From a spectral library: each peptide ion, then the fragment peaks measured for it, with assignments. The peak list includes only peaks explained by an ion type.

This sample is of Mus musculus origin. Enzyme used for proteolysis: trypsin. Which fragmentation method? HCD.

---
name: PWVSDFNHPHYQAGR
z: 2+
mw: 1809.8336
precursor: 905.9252
mz: [159.092, 175.119, 232.140, 256.144, 284.139, 303.176, 373.188, 383.207, 431.235, 470.242, 567.260, 585.265, 594.299, 613.793, 671.307, 714.821, 731.354, 755.843, 764.356, 811.384, 828.409, 846.382, 848.879, 857.397, 896.920, 897.413, 955.438, 965.466, 983.435, 1079.510, 1217.540, 1226.579, 1341.606, 1380.605, 1411.613, 1428.639, 1527.711]
height: [3, 7, 6, 20, 50, 8, 2, 13, 11, 3, 3, 11, 13, 4, 4, 11, 9, 3, 18, 5, 100, 5, 4, 13, 9, 24, 11, 23, 24, 13, 4, 15, 8, 3, 3, 28, 13]
annotation: ["imm W", "y1", "y2", "a2", "b2", "y3", "int WVS", "b3", "y4", "b4", "b5-H2O", "b5", "y5", "y10++", "y11++", "y12++", "y6", "y13-NH3++", "y13++", "y7-NH3", "y7", "b7", "y14-NH3++", "y14++", "precursor-H2O++", "precursor-NH3++", "a8", "y8", "b8", "y9", "b10", "y10", "y11", "b11", "y12-NH3", "y12", "y13"]
Match probability: 0.99